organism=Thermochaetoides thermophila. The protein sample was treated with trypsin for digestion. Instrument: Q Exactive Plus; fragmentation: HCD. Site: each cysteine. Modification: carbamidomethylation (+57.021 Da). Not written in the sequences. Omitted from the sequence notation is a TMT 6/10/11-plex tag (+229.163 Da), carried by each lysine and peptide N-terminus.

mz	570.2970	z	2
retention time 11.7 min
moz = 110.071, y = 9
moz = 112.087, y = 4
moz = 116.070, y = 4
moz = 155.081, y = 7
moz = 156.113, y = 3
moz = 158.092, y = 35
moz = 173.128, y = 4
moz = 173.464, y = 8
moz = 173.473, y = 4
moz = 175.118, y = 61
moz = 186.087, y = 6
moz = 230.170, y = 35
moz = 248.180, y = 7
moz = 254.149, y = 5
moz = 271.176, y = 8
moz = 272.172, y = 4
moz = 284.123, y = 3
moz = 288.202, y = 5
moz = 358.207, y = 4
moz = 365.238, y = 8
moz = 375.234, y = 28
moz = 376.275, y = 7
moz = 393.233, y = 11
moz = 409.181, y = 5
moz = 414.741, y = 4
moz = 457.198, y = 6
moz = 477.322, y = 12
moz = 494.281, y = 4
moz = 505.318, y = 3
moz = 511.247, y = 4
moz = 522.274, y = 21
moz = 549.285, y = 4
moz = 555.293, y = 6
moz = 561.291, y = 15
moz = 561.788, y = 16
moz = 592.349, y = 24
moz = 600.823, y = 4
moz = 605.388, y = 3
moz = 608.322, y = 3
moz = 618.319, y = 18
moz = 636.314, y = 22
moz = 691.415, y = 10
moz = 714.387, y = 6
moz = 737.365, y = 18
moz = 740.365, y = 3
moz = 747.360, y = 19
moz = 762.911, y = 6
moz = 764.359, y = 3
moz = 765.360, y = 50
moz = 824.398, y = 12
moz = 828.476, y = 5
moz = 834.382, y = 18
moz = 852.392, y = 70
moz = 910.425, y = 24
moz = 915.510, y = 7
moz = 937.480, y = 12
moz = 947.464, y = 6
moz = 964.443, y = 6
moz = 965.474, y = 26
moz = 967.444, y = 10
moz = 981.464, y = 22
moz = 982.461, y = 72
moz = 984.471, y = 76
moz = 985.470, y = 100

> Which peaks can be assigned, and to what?
ion	m/z
y1	175.118
y2	288.202
y3	375.234
y5	618.319
y6	747.360
b1	393.233
b2	522.274
b3	636.314
b4	765.360
b5	852.392
b6	965.474
y1-NH3	158.092
y2-NH3	271.176
y3-NH3	358.207
b5-H2O	834.382
b6-H2O	947.464
a1	365.238
a2	494.281
a3	608.322
a4	737.365
a5	824.398
a6	937.480
parent-H2O(2+)	561.291
parent-NH3(2+)	561.788
imm R-NH3	112.087
cleaved tag	230.170

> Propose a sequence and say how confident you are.
YENESLR (0.99)

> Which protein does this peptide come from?
Mitochondrial-processing peptidase subunit alpha (CTHT_0026780, G0S6M9, Chaetomium thermophilum), residues 80 to 86.